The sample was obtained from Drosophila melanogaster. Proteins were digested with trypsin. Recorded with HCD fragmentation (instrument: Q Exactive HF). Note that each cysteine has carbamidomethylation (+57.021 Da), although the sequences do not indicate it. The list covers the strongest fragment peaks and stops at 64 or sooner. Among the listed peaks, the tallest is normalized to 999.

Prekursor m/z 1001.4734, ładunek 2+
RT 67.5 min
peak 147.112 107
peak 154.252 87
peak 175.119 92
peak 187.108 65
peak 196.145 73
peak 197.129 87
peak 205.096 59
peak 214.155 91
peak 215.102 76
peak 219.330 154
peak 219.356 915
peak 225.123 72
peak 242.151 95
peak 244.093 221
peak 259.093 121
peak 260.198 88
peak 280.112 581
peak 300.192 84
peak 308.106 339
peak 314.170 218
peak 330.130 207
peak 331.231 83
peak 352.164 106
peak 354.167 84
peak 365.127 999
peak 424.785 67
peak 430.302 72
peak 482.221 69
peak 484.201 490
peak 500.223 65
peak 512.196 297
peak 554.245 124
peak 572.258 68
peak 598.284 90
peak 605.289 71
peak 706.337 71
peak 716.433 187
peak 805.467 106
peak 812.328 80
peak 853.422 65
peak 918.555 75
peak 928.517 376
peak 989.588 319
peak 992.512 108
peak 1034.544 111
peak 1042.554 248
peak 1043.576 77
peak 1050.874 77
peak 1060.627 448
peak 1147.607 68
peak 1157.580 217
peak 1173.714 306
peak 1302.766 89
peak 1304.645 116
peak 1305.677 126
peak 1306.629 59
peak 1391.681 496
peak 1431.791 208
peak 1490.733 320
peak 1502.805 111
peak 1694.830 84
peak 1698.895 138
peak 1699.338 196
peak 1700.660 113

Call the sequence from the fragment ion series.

With m/z 1001.4734 and charge 2+, the precursor has a neutral mass of 2000.932 Da.

y-ion series, C-terminus onward, starting at 19.018 (water plus a proton):
y1 147.112: +128.094 = K
y2 260.198: +113.086 = L/I
y3 331.231: +71.033 = A
y4 430.302: +99.071 = V
y ion 716.433: +286.131 = an unassigned stretch
y ion 928.517: +212.084 = a mass that would fit D + P
y ion 1042.554: +114.037 = N
y ion 1157.580: +115.026 = D
y ion 1304.645: +147.065 = F
y ion 1391.681: +87.036 = S
y ion 1490.733: +99.052 = V
y ion 1694.830: +204.097 = a mass that would fit F + G
From: last y ion; to: whole peptide (MH+); difference: 307.11 = a mass that would fit C(+57.02) + F

b series from the N-terminal end, starting value H+ (1.007):
b2 308.106: +307.099 = a mass that would fit C(+57.02) + F
b3 365.127: +57.021 = G
b4 512.196: +147.069 = F

Reading, N- to C-terminus: [307.099]GFVSFDN[212.084][286.131]VALK (unresolved stretches are given as masses). I and L are not distinguished.

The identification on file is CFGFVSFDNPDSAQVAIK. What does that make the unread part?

C[Carbamidomethyl]F weighs 307.099, for the gap of 307.099.
PD weighs 212.080, for the gap of 212.084.
SAQ weighs 286.128, for the gap of 286.131.
The whole peptide comes to 2000.930 Da, against 2000.932 measured.

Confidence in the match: 0.99
Interpreted peaks:
- y1, 147.112
- internal-VS, 187.108
- internal-FG, 205.096
- y2, 260.198
- a2, 280.112
- b2, 308.106
- y3, 331.231
- internal-FGF, 352.164
- b3, 365.127
- y4, 430.302
- a4, 484.201
- b4, 512.196
- internal-PDSAQV, 598.284
- y7, 716.433
- y9, 928.517
- y10, 1042.554
- y11, 1157.580
- y12, 1304.645
- y13, 1391.681
- y14, 1490.733
- y16, 1694.830